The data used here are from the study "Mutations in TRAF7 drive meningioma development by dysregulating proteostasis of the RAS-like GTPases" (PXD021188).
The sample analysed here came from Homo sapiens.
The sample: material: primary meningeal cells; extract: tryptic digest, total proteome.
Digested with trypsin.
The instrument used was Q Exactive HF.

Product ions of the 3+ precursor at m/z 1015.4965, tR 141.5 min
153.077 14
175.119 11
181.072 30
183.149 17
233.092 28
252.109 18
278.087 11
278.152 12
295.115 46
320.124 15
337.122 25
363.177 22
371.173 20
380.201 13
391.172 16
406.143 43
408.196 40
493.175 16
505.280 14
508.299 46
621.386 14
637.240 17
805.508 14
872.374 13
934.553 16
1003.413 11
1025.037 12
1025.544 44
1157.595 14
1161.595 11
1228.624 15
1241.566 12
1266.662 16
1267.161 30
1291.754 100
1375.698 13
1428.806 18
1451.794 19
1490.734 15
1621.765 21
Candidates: {"MMYSPIC[Carbamidomethyl]LTQDEFHPFIEALLPHVR": 0.75, "MYMSPIC[Carbamidomethyl]LTQDEFHPFIEALLPHVR": 0.10}
The order of two neighbouring residues is in doubt.
Measured neutral mass: 3043.468 Da
Labelled peaks (top candidate): y1 = 175.12 | int PIC[Carbamidomethyl] = 371.17 | y4 = 508.30 | y5 = 621.39 | y7 = 805.51 | y8 = 934.55 | y17 2+ = 1025.04 | y19 2+ = 1161.60 | y21 2+ = 1266.66 | y21 2+ iso1 = 1267.16 | y11 = 1291.75 | y12 = 1428.81